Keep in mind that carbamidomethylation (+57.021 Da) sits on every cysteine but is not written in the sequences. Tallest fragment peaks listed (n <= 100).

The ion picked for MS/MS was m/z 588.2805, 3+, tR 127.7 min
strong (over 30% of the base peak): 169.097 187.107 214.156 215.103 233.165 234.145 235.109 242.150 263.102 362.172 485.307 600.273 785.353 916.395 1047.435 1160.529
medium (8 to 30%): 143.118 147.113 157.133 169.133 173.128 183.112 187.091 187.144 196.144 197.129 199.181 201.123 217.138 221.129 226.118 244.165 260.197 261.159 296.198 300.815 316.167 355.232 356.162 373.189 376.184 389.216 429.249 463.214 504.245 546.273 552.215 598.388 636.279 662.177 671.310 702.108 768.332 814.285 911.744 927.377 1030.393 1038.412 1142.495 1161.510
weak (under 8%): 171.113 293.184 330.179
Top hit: VDFLQLMMNAHNDSK [0.99]
Modified residues: none
Share of listed intensity explained: 59%
Bond coverage: 10 of 14
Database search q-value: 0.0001
Observed mass: 1761.820 Da
Identified fragments:
b2+	215.103
y2+	234.145
y9+	1047.435
int LQ	242.150
y8+	916.395
a2+	187.107
b3+	362.172
int FL-CO	233.165
y7+	785.353
int DF	263.102
y5+	600.273
int DF-CO	235.109
int LQ-CO	214.156
y1+	147.113
y4+	463.214
int FLQ	389.216
y6+	671.310
int DFL	376.184
int FL	261.159
y11-NH3++	636.279
int QLM	373.189
y7-NH3+	768.332
int DFLQ	504.245
int LQL	355.232

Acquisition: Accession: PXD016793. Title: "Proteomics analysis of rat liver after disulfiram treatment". In terms of species, the sample is from Rattus norvegicus. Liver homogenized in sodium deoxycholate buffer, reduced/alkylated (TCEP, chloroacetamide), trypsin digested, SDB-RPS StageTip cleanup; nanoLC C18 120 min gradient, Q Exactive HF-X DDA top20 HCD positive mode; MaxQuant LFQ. Proteins were proteolysed with trypsin. Fragmentation = HCD.